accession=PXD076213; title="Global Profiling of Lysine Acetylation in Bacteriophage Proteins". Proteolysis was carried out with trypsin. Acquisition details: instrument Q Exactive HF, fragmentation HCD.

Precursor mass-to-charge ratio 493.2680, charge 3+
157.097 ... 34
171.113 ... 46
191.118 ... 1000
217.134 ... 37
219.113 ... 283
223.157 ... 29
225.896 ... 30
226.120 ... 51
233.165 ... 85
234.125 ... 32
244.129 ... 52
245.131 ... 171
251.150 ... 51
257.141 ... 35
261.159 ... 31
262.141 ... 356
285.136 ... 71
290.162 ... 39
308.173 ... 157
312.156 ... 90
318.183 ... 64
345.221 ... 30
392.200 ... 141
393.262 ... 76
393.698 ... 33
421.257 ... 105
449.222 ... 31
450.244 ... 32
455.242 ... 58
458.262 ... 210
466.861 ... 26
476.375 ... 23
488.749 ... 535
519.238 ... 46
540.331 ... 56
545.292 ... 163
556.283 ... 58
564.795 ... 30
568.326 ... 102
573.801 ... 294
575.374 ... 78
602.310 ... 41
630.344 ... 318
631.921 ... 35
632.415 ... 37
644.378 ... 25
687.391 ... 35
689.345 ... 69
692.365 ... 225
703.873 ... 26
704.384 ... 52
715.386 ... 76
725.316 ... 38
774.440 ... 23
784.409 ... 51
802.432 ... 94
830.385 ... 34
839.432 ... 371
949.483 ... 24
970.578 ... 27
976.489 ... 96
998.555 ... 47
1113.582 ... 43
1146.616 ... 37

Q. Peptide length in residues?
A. Its length is 13 residues.

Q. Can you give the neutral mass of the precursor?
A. Multiplying (m/z − 1.00728) by 3 gives a neutral mass of 1476.782 Da.

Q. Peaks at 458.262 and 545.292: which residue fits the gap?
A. A gap of 87.030 fits serine (S), residue mass 87.032.

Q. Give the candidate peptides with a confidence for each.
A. AFIGLHFFSPVDK (prob. 99%)

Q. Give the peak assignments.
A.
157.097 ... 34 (none)
171.113 ... 46 (internal IG)
191.118 ... 1000 (a2)
217.134 ... 37 (none)
219.113 ... 283 (b2)
223.157 ... 29 (internal LH-CO)
225.896 ... 30 (none)
226.120 ... 51 (none)
233.165 ... 85 (internal FI-CO)
234.125 ... 32 (none)
244.129 ... 52 (y2-H2O)
245.131 ... 171 (none)
251.150 ... 51 (internal LH)
257.141 ... 35 (internal HF-CO)
261.159 ... 31 (internal FI)
262.141 ... 356 (y2)
285.136 ... 71 (internal HF)
290.162 ... 39 (none)
308.173 ... 157 (internal GLH)
312.156 ... 90 (internal PVD)
318.183 ... 64 (internal FIG)
345.221 ... 30 (none)
392.200 ... 141 (none)
393.262 ... 76 (none)
393.698 ... 33 (none)
421.257 ... 105 (internal IGLH)
449.222 ... 31 (none)
450.244 ... 32 (none)
455.242 ... 58 (internal GLHF)
458.262 ... 210 (y4)
466.861 ... 26 (none)
476.375 ... 23 (none)
488.749 ... 535 (y8 2+)
519.238 ... 46 (internal HFFS)
540.331 ... 56 (none)
545.292 ... 163 (y5)
556.283 ... 58 (none)
564.795 ... 30 (y10-H2O 2+)
568.326 ... 102 (none)
573.801 ... 294 (y10 2+)
575.374 ... 78 (none)
602.310 ... 41 (none)
630.344 ... 318 (y11 2+)
631.921 ... 35 (none)
632.415 ... 37 (none)
644.378 ... 25 (none)
687.391 ... 35 (none)
689.345 ... 69 (none)
692.365 ... 225 (y6)
703.873 ... 26 (y12 2+)
704.384 ... 52 (none)
715.386 ... 76 (none)
725.316 ... 38 (none)
774.440 ... 23 (none)
784.409 ... 51 (none)
802.432 ... 94 (none)
830.385 ... 34 (none)
839.432 ... 371 (y7)
949.483 ... 24 (none)
970.578 ... 27 (none)
976.489 ... 96 (y8)
998.555 ... 47 (none)
1113.582 ... 43 (none)
1146.616 ... 37 (none)

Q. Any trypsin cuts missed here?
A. Count: 0.

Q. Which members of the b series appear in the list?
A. b2.